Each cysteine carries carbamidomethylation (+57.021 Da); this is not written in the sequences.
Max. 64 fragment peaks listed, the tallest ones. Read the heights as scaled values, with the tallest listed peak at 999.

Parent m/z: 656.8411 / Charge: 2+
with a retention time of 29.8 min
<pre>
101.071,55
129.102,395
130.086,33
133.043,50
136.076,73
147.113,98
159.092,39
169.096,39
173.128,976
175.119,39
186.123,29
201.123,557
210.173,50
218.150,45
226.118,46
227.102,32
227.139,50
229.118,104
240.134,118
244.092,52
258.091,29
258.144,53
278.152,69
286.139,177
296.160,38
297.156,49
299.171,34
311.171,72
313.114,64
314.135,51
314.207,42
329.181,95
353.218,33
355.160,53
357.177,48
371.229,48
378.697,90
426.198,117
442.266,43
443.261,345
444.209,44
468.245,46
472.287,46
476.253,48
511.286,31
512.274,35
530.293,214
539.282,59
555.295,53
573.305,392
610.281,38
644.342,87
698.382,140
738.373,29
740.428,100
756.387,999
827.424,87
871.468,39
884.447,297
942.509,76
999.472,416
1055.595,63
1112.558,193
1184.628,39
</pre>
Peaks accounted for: imm(Q) (101.07), y1-H2O+ (129.10), y1-NH3+ (130.09), y1+ (147.11), int(AP) (169.10), a2+ (173.13), b2+ (201.12), y2+ (218.15), int(PQ) (226.12), int(PE) (227.10), int(ID) (229.12), int(DGA) (244.09), int(IDG) (286.14), int(PQA) (297.16), int(PES) (314.14), b3+ (314.21), y3-NH3+ (329.18), int(GAPE) (355.16), int(IDGA) (357.18), y7++ (378.70), y4+ (443.26), b5-H2O+ (468.25), y5+ (530.29), b6-H2O+ (539.28), int(PESPQA) (610.28), y7-H2O+ (738.37), y7+ (756.39), y8+ (827.42), y9+ (884.45), y10+ (999.47), y11+ (1112.56)
Candidate peptides:
  SIIDGAPESPQAK (99%)
PTMs: none | Theoretical neutral mass: 1311.6670 Da | Precursor mass error: +0.5 ppm | Observed mass: 1311.668 Da | Specificity: one end was not made by the enzyme | Order not fixed by the main ion series: S1-I2, P7-E8, P10-Q11

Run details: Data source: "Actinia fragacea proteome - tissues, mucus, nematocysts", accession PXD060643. Source organism: Actinia fragacea. Sample conditions: extract: SDT buffer protein extract, trypsin digest. Digestion: trypsin. Acquisition instrument: Q Exactive HF.